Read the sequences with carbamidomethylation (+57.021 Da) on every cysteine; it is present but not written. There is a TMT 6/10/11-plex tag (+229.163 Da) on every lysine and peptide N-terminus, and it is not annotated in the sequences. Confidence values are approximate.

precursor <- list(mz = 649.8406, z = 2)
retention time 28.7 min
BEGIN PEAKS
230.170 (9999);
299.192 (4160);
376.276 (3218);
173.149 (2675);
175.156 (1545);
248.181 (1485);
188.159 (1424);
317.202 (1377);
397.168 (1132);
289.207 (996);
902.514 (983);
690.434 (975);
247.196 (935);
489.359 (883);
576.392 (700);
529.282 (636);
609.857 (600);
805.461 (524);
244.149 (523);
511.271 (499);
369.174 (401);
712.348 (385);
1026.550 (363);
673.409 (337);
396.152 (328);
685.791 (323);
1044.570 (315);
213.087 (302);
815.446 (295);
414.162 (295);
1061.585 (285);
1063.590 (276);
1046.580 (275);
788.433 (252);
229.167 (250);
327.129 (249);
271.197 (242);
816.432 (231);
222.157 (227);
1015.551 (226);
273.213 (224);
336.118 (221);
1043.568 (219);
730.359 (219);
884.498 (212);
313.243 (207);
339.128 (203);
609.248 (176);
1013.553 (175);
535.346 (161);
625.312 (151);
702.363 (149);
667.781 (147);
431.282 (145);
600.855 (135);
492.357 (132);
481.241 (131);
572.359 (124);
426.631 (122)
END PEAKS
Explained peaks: 230.170 cleaved tag, 327.129 PDN internal, 369.174 a1, 376.276 y1, 397.168 b1, 414.162 PDNS internal, 489.359 y2, 511.271 b3-H3PO4, 576.392 y3, 600.855 precursor-H3PO4^2, 609.248 b3, 625.312 b4-H3PO4, 673.409 y4-NH3, 690.434 y4, 712.348 b5-H3PO4, 788.433 y5-NH3, 805.461 y5, 884.498 y6-H2O, 902.514 y6
Rank 1: S[Phospho]PDNSIK, 0.99
Mods: phosphorylation on S1
Elemental formula: C47[13C]8H94N11[15N]2O20P
Precursor error: -1.4 ppm
Cleavages seen: 6 of 6
From protein: REST corepressor 1 (RCOR1, Q9UKL0)
Taxon: Homo sapiens
Residues whose order the peaks leave open: none

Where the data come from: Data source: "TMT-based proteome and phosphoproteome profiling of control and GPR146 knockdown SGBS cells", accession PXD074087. Sample source (organism): Homo sapiens. The sample: strain: SGBS; material: preadipocyte cells; extract: TiO2-enriched phosphopeptides; multiplexed conditions: control and GPR146 knockdown, 3 replicates each. Proteolysis: trypsin. Mass spectrometer: Orbitrap Fusion Lumos. Fragmentation method: HCD.